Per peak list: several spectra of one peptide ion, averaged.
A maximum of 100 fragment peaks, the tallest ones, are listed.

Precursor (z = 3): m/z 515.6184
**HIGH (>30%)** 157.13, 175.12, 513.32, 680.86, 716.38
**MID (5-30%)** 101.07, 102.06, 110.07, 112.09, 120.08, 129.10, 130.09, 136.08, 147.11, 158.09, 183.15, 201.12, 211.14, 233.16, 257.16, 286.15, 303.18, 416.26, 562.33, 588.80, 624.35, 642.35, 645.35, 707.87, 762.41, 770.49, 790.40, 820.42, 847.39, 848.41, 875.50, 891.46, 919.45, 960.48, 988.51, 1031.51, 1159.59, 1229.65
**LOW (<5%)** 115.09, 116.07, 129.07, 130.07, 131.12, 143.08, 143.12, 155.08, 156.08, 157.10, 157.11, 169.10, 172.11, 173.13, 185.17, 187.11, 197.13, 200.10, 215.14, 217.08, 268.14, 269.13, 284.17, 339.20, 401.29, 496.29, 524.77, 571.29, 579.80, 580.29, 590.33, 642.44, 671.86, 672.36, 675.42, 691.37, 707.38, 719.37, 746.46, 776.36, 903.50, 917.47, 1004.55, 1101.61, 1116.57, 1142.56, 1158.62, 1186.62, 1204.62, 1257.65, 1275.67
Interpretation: IAAIQALAEEPLQR + a sodium ion in place of a proton (+21.982 Da) (site open)
ID confidence: confident, 99%
Lower-ranked matches: none close
Fragment assignments:
y13^2 716.38
y12^2 680.86
y1 175.12
a2 157.13
y4 513.32
y11^2 645.35
y10^2 588.80
Q immonium 101.07
E immonium 102.06
y9-NH3 1031.51
y2-NH3 286.15
y5 642.35
y2 303.18
internal PL-CO 183.15
y3 416.26
y5-H2O 624.35
R-NH3 immonium 112.09
y1-NH3 158.09
y4^2 257.16
a9 875.50
y13-NH3^2 707.87
internal PL 211.14
y7-NH3 847.39
y8-NH3 960.48
y10-NH3^2 580.29
y4-NH3 496.29
y9^2 524.77
y13-H2O^2 707.38
y10-H2O^2 579.80
internal AA 143.08
b9 903.50
internal AA-CO 115.09
internal QA 200.10
y12-NH3^2 672.36
y12-H2O^2 671.86
internal PLQ 339.20
y6-NH3 776.36
y1-H2O 157.11
internal QA-CO 172.11

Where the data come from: In terms of species, the sample is from Escherichia coli. Fragmentation technique: HCD.